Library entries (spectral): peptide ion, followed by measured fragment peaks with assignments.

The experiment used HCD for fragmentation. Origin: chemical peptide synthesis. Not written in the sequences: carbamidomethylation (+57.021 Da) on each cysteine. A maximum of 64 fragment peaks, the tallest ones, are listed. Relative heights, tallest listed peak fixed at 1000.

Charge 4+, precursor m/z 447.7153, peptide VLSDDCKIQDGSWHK
110.07,274 = Imm-H | 115.05,58 | 120.08,224 | 127.09,50
129.10,1000 = y1-H2O | 130.09,153 = y1-NH3 | 131.08,66 | 133.04,95 = Imm-C(cam)
136.08,183 | 141.10,50 | 143.12,75 | 147.11,262 = y1
155.08,71 | 156.08,52 | 157.06,157 | 157.13,93
159.08,65 | 159.09,81 = Imm-W | 169.10,62 | 173.13,160
175.07,110 | 175.12,160 | 183.11,53 | 185.16,385 = a2
199.11,51 | 199.18,57 | 201.12,130 | 203.07,147
204.13,49 | 213.16,90 = b2 | 215.14,122 | 226.12,58
240.13,72 | 245.13,54 | 266.16,80 = y2-H2O | 276.07,56
284.17,168 = y2 | 289.13,102 | 304.16,124 | 318.09,68 = internal SDD
324.15,55 | 402.22,49 = internal CKI | 438.73,49 | 470.25,70 = y3
549.79,87 = y9^2 | 550.79,314 | 557.29,60 = y4 | 614.30,183 = y5
615.31,221 | 622.34,54 | 629.80,85 = y10^2 | 630.31,107
678.35,74 | 687.31,122 = y11^2 | 719.31,57 | 729.33,140 = y6
744.83,67 = y12^2 | 788.34,136 = y13^2 | 797.43,78 | 839.38,53 = y7-H2O
840.37,132 = y7-NH3 | 857.40,109 = y7 | 926.47,52 | 970.48,154 = y8
Confidence in the match: 0.99